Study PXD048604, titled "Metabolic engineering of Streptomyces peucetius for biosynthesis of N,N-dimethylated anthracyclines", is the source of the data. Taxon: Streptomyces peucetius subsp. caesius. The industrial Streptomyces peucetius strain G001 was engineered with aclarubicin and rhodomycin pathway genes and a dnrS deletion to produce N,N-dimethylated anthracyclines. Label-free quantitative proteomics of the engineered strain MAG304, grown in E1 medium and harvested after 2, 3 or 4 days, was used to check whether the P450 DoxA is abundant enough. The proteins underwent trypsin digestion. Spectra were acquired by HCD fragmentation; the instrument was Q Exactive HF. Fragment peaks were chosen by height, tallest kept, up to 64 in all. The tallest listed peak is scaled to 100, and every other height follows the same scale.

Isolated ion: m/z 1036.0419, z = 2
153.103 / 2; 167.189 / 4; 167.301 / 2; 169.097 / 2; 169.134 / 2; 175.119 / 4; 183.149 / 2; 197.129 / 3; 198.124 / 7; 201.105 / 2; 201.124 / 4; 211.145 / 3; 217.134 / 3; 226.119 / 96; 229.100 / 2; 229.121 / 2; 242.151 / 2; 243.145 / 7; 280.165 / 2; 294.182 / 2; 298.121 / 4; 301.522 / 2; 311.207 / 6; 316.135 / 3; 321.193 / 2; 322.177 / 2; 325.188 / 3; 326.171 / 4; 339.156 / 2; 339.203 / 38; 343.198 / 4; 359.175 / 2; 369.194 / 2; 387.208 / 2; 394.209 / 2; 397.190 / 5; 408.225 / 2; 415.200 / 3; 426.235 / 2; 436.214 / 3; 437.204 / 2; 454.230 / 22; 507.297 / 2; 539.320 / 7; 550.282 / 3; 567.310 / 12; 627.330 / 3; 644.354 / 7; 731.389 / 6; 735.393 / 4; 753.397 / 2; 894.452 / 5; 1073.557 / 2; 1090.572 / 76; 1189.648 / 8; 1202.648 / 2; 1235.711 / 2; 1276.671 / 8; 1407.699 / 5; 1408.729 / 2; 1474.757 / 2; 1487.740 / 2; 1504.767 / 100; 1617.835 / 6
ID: DLPQLPMSVPVYSPIMQR 99%
PTMs: none
Error: +2.4 ppm
Explained intensity: 86%
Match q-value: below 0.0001
Precursor neutral mass: 2070.069 Da
Order not shown by the fragments: D1-L2, P10-V11, P14-Q17
Peak identities:
169.134 int VP-CO
175.119 y1
183.149 int LP-CO
197.129 int VP
198.124 int PQ-CO
201.105 int PM-CO
201.124 a2
211.145 int LP
226.119 int PQ
229.100 int PM
229.121 b2
242.151 int QL
298.121 int PMS-H2O
316.135 int PMS
326.171 b3
339.203 int LPQ
415.200 int PMSV
426.235 a4
436.214 b4-H2O
437.204 b4-NH3
454.230 b4
539.320 a5
550.282 b5-NH3
567.310 b5
627.330 y5-NH3
644.354 y5
731.389 y6
894.452 y7
1073.557 y9-NH3
1090.572 y9
1189.648 y10
1276.671 y11
1407.699 y12
1487.740 y13-NH3
1504.767 y13
1617.835 y14